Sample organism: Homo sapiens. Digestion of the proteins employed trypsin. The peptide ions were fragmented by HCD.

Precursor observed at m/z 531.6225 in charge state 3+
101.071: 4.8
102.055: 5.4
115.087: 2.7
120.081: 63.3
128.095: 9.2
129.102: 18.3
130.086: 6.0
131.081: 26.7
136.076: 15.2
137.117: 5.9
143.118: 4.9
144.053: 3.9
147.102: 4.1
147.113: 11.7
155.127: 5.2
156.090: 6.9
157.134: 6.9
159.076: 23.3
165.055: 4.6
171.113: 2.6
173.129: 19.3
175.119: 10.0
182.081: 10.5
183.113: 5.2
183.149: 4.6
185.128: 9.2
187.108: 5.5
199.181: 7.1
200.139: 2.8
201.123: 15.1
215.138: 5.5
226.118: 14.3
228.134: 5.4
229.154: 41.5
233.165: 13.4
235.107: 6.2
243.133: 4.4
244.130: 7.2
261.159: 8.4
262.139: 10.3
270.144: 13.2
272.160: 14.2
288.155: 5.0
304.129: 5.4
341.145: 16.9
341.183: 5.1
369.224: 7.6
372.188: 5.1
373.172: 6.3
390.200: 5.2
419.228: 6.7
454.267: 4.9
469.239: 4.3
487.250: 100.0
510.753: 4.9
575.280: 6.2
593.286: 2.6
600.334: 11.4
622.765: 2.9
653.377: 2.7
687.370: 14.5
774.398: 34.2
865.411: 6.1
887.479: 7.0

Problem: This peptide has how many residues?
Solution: 15 amino acid residues.

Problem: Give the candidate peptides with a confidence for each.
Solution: SALFSSLLSSLPQDK
ID confidence: secure

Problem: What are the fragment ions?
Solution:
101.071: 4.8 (imm(Q))
102.055: 5.4 (none)
115.087: 2.7 (none)
120.081: 63.3 (imm(F))
128.095: 9.2 (none)
129.102: 18.3 (y1-H2O)
130.086: 6.0 (y1-NH3)
131.081: 26.7 (a2)
136.076: 15.2 (none)
137.117: 5.9 (none)
143.118: 4.9 (none)
144.053: 3.9 (none)
147.102: 4.1 (none)
147.113: 11.7 (y1)
155.127: 5.2 (none)
156.090: 6.9 (none)
157.134: 6.9 (int AL-CO)
159.076: 23.3 (b2)
165.055: 4.6 (none)
171.113: 2.6 (none)
173.129: 19.3 (int SL-CO)
175.119: 10.0 (none)
182.081: 10.5 (none)
183.113: 5.2 (int SL-H2O)
183.149: 4.6 (none)
185.128: 9.2 (int AL)
187.108: 5.5 (none)
199.181: 7.1 (none)
200.139: 2.8 (none)
201.123: 15.1 (int SL)
215.138: 5.5 (none)
226.118: 14.3 (int PQ)
228.134: 5.4 (none)
229.154: 41.5 (none)
233.165: 13.4 (int LF-CO)
235.107: 6.2 (int FS)
243.133: 4.4 (none)
244.130: 7.2 (y4^2)
261.159: 8.4 (int LF)
262.139: 10.3 (y2)
270.144: 13.2 (int SSL-H2O)
272.160: 14.2 (b3)
288.155: 5.0 (int SSL)
304.129: 5.4 (none)
341.145: 16.9 (int PQD)
341.183: 5.1 (none)
369.224: 7.6 (none)
372.188: 5.1 (y3-H2O)
373.172: 6.3 (y3-NH3)
390.200: 5.2 (y3)
419.228: 6.7 (b4)
454.267: 4.9 (none)
469.239: 4.3 (y4-H2O)
487.250: 100.0 (y4)
510.753: 4.9 (none)
575.280: 6.2 (b6-H2O)
593.286: 2.6 (b6)
600.334: 11.4 (y5)
622.765: 2.9 (none)
653.377: 2.7 (none)
687.370: 14.5 (y6)
774.398: 34.2 (y7)
865.411: 6.1 (none)
887.479: 7.0 (y8)

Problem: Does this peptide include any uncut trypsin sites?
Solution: Missed cleavages: none.